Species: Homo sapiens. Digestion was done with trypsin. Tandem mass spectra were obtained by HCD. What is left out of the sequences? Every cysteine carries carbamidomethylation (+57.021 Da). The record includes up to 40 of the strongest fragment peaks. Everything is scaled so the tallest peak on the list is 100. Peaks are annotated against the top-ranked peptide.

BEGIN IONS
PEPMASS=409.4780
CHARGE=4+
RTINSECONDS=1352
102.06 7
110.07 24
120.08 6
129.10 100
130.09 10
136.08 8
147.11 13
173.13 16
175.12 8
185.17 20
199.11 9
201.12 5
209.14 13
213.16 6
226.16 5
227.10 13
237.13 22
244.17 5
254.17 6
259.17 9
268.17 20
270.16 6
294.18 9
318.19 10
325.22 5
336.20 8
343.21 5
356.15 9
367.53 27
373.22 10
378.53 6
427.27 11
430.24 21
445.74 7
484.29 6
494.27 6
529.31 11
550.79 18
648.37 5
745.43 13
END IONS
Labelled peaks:
* 147.11 = y1
* 294.18 = y2
* 648.37 = y5
* 745.43 = y6
* 373.22 = y6++
* 550.79 = y9++
* 367.53 = y9+++
* 237.13 = b2
* 336.20 = b3
* 268.17 = b5++
* 445.74 = b8++
* 494.27 = b9++
* 129.10 = y1-H2O
* 130.09 = y1-NH3
* 318.19 = b3-H2O
* 259.17 = b5-H2O++
* 209.14 = a2
* 199.11 = int. PE-CO
* 226.16 = int. PK
* 227.10 = int. PE
* 356.15 = int. PEE
* 102.06 = immonium E
* 110.07 = immonium H
* 120.08 = immonium F
Putative peptide: HVVKAPEEPPKEFK (confidence 99%)
PTMs: none
Calculated monoisotopic mass: 1633.8828 Da
Precursor error: +0.1 ppm
Share of listed intensity explained: 72%
Bond coverage: 7 of 13
Protein match: UPF0690 protein C1orf52 (C1orf52, Q8N6N3)
Organism: Homo sapiens
Measured neutral mass: 1633.883 Da